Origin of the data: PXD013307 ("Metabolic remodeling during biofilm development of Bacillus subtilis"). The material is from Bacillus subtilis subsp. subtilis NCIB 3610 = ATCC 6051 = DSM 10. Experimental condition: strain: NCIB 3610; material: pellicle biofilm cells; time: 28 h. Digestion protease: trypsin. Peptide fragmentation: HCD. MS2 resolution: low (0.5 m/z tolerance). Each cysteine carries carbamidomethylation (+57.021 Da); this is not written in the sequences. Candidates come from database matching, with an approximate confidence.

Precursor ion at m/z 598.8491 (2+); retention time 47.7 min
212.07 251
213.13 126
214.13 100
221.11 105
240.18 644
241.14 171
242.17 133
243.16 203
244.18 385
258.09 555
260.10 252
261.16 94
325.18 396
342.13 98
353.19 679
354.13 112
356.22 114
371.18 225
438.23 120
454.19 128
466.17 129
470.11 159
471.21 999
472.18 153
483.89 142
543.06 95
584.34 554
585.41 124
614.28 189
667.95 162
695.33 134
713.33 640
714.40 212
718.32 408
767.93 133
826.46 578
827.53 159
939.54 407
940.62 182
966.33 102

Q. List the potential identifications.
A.
* EQLLELPNIK (prob. 0.99)

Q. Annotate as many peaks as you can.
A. 243.16 y2-NH3 | 258.09 b2 | 260.10 y2 | 353.19 b3-H2O | 356.22 y3-H2O | 371.18 b3 | 454.19 y4-NH3 | 466.17 b4-H2O | 471.21 y4 | 472.18 y4+i | 584.34 y5 | 585.41 y5+i | 695.33 y6-H2O | 713.33 y6 | 714.40 y6+i | 826.46 y7 | 827.53 y7+i | 939.54 y8 | 940.62 y8+i

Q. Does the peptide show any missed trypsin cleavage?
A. No site was missed.

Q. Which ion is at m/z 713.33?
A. m/z 713.33, ion y6, the last 6 residues (ELPNIK), charge 1+.

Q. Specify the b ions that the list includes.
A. b2 and b3.

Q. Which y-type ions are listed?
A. y2, y4, y5, y6, y7 and y8.